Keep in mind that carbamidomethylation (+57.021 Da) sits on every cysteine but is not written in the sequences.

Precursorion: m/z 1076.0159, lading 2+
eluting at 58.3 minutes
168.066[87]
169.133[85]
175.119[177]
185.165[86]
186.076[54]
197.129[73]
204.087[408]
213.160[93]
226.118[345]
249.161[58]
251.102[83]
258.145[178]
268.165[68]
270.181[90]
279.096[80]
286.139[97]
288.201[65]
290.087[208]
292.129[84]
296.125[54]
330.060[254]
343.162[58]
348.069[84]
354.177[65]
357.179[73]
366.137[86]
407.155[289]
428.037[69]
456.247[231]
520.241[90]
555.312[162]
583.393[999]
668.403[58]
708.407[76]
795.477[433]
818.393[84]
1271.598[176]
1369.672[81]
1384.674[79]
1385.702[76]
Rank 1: DYQLYVENESDPDPVVIR (very likely)
Bonds covered: 8 of 17
Fragment matches: 175.119 (y1) | 288.201 (y2) | 583.393 (y5) | 795.477 (y7) | 1369.672 (y12) | 279.096 (b2) | 407.155 (b3) | 520.241 (b4) | 251.102 (a2) | 343.162 (int. VEN)

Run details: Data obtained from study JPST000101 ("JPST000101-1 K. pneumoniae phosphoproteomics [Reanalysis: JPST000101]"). Origin (species): Klebsiella pneumoniae. Sample details: extract: phosphopeptide enrichment. Proteins were digested with trypsin. Tandem mass spectra were obtained on TripleTOF 5600.